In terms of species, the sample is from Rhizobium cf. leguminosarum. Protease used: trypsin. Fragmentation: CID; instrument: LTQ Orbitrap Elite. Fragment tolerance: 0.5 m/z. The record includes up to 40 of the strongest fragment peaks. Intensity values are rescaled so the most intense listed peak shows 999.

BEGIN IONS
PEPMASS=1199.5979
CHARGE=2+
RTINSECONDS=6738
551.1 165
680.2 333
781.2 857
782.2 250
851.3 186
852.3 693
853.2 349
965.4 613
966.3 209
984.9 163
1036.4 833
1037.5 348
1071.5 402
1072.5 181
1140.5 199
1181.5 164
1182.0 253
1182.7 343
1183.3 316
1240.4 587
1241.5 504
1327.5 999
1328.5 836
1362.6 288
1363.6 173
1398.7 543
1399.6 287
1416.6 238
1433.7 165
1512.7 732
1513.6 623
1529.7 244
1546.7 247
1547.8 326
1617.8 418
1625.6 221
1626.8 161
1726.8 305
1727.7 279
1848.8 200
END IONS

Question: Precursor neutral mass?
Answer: Result 2397.181 Da; calc: (m/z − 1.00728) × 2.

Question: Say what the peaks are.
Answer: y4 (551.1), y5 (680.2), y6 (781.2), y7 (852.3), y8 (965.4), y9 (1036.4), y10 (1183.3), y11 (1240.4), y12 (1327.5), y13 (1398.7), y14 (1512.7), y15 (1625.6), y16 (1726.8), y18++ (984.9), b10 (1071.5), b13 (1362.6), b14 (1433.7), b15 (1546.7), b16 (1617.8), b14-NH3 (1416.6), b15-NH3 (1529.7), y6 iso1 (782.2), y7 iso1 (853.2), y8 iso1 (966.3), y9 iso1 (1037.5), b10 iso1 (1072.5), y11 iso1 (1241.5), y12 iso1 (1328.5), b13 iso1 (1363.6), y13 iso1 (1399.6), y14 iso1 (1513.6), y15 iso1 (1626.8), y16 iso1 (1727.7)

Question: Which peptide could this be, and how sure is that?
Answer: TDTLLQTLNASGFALATEFDNR
Certainty: 0.99

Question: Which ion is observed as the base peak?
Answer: The identity of the m/z 1327.5 peak is y12: the last 12 residues (SGFALATEFDNR), charge 1+.